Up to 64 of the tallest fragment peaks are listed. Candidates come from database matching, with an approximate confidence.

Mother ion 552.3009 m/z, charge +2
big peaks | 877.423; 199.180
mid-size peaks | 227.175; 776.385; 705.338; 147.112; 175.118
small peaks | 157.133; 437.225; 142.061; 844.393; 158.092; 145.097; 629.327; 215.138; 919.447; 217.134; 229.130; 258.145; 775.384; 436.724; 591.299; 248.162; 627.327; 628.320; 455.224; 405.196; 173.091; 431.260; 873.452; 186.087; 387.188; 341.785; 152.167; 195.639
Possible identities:
  LITANSVEEK, secure, 99%
Mods: none
Calculated monoisotopic mass: 1102.5870 Da
Explained intensity: 69%
Backbone bonds with an ion: 5 of 9
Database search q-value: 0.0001
Observed mass: 1102.587 Da
Order taken from the database: T3-A4, S6-V7
Peaks accounted for: 877.423 is y8; 199.180 is a2; 227.175 is b2; 705.338 is y6; 147.112 is y1; 158.092 is internal AN-CO; 145.097 is internal TA-CO; 215.138 is internal IT; 258.145 is y2-H2O; 591.299 is y5; 405.196 is y3; 173.091 is internal TA; 186.087 is internal AN; 387.188 is y3-H2O

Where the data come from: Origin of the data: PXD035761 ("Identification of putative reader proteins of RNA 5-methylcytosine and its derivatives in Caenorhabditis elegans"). Source species: Caenorhabditis elegans. The proteins had been digested by trypsin. The data come from Q Exactive. These are deconvoluted peaks, so an ion of higher charge, the precursor included, can appear at its 1+ m/z.